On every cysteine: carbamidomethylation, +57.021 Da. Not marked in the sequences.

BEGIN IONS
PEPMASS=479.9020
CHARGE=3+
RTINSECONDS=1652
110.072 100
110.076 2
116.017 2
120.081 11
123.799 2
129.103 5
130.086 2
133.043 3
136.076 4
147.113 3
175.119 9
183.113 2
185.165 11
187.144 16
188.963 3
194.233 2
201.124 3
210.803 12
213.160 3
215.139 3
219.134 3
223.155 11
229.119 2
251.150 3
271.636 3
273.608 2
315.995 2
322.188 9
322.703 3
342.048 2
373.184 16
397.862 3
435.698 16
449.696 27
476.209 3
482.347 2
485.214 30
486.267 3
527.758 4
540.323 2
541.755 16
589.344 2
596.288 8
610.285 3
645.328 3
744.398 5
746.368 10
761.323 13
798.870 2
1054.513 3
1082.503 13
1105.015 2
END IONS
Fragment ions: {"110.072": "imm. H", "133.043": "imm. C(cam)", "201.124": "y2-H2O", "219.134": "y2", "223.155": "internal LH-CO", "229.119": "internal DL", "251.150": "internal LH", "322.188": "internal HAL", "373.184": "b3", "449.696": "b7(2+)", "476.209": "b8-H2O(2+)", "485.214": "b8(2+)", "486.267": "b4", "541.755": "b9(2+)", "610.285": "b10(2+)", "761.323": "b6", "1054.513": "a9", "1082.503": "b9"}
Possible identities:
1. RTDLCDHALHIS - 99%
Formula: C59H96N20O20S; Monoisotopic mass: 1436.6830 Da; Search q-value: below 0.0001; From protein: Protein canopy homolog 2 (CNPY2, Q9Y2B0); Residues: 167-178; Precursor neutral mass: 1436.684 Da; Stretches of unproven order: R1-D3, C5-D6, I11-S12

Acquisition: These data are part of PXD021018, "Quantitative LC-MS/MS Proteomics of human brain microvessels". The sample under study is from Homo sapiens. The sample: material: brain microvessels; extract: tryptic peptides (FASP). The protein sample was treated with trypsin for digestion. Recorded with HCD fragmentation (instrument: Q Exactive HF).